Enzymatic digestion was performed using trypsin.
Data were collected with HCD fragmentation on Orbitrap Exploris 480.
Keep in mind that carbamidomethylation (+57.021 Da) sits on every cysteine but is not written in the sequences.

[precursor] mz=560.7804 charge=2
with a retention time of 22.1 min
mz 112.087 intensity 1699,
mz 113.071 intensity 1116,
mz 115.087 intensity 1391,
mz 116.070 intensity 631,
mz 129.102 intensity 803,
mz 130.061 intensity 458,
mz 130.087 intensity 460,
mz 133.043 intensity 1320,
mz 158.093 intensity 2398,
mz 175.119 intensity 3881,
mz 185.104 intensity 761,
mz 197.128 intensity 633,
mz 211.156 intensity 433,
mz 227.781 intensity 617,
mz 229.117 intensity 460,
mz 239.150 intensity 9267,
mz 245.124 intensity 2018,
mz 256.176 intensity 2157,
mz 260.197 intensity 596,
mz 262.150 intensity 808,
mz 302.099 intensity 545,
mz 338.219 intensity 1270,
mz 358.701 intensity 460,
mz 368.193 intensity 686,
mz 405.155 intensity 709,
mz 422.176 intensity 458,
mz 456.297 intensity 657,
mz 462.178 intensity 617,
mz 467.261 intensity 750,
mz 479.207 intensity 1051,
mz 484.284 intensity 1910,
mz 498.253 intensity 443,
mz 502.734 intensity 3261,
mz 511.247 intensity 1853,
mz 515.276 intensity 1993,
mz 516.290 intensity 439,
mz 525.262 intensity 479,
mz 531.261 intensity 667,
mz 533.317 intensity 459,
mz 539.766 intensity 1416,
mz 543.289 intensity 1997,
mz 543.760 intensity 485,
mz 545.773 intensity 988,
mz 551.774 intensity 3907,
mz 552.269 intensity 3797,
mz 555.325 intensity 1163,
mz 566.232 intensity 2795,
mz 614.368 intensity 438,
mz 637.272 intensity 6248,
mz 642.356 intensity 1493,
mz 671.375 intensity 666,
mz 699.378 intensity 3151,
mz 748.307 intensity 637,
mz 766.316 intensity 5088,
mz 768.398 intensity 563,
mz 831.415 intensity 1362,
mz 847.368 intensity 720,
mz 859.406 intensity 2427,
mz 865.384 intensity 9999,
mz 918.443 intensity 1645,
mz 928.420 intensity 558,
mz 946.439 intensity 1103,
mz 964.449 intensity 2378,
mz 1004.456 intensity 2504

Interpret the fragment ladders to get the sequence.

Neutral precursor mass: 1119.546 Da, from m/z 560.7804 at charge 2+.

y series, C-terminal residue first, counted from water plus a proton (19.018):
y1 175.119: +156.101 = R
y2 262.150: +87.031 = S
y3 422.176: +160.026 = C(+57.02)
y4 479.207: +57.031 = G
y5 566.232: +87.025 = S
y6 637.272: +71.040 = A
y7 766.316: +129.044 = E
y8 865.384: +99.068 = V
Delta (MH+ - last y): 255.17 = a gap that may be R + V (this step gives no order)

The b ladder begins at 1.007 (a proton) and is read from the N-terminus:
b2 256.176: +255.169 = a gap that may be R + V (this step gives no order)
b4 484.284: +228.108 = a gap that may be D + L/I, or E + V, or M + P (this step gives no order)
b5 555.325: +71.041 = A
b6 642.356: +87.031 = S
b7 699.378: +57.022 = G
b8 859.406: +160.028 = C(+57.02)
b9 946.439: +87.033 = S
From the final b ion to the whole peptide (MH+ minus water): 156.10 = R

That gives {255.169}VEASGCSR; these steps do not settle the rest.

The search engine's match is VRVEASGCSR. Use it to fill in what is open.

- VR: calculated 255.170, observed 255.169
Whole peptide: calculated 1119.545 Da, measured 1119.546.

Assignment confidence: 0.99
Explained peaks: 112.09 -> imm R-NH3; 133.04 -> imm C(cam); 158.09 -> y1-NH3; 175.12 -> y1; 229.12 -> int. VE; 239.15 -> b2-NH3; 245.12 -> y2-NH3; 256.18 -> b2; 262.15 -> y2; 338.22 -> b3-NH3; 405.16 -> y3-NH3; 422.18 -> y3; 462.18 -> y4-NH3; 467.26 -> b4-NH3; 479.21 -> y4; 484.28 -> b4; 502.73 -> y9-NH3++; 511.25 -> y9++; 551.77 -> precursor-H2O++; 552.27 -> precursor-NH3++; 555.33 -> b5; 566.23 -> y5; 637.27 -> y6; 642.36 -> b6; 699.38 -> b7; 748.31 -> y7-H2O; 766.32 -> y7; 831.42 -> a8; 847.37 -> y8-H2O; 859.41 -> b8; 865.38 -> y8; 918.44 -> a9; 928.42 -> b9-H2O; 946.44 -> b9; 1004.46 -> y9-NH3